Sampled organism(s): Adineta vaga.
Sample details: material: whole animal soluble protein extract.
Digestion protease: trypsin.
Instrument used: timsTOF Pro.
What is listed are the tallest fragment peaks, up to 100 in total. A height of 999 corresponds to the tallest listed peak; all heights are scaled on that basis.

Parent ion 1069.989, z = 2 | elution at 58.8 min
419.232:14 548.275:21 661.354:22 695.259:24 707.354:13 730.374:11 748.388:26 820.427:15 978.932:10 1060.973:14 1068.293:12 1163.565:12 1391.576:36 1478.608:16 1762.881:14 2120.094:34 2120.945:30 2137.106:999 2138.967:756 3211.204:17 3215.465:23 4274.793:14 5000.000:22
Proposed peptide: AIYAELSPVTDFHEAC[Carbamidomethyl]C[Carbamidomethyl]R
Match probability: 90%
PTMs: carbamidomethylation on C16 and carbamidomethylation on C17
Molecular formula: C92H139N25O30S2
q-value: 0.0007
Observed mass: 2137.963 Da
Stretches of unproven order: A1-A4, P8-H13, E14-R18
Fragment matches: b_4 (419.23); b_5 (548.28); b_6 (661.35); y_5 (695.26); b_7-H2O (730.37); b_7 (748.39); precursor-H2O++ (1060.97); y_11 (1391.58); y_12 (1478.61); precursor (2138.97)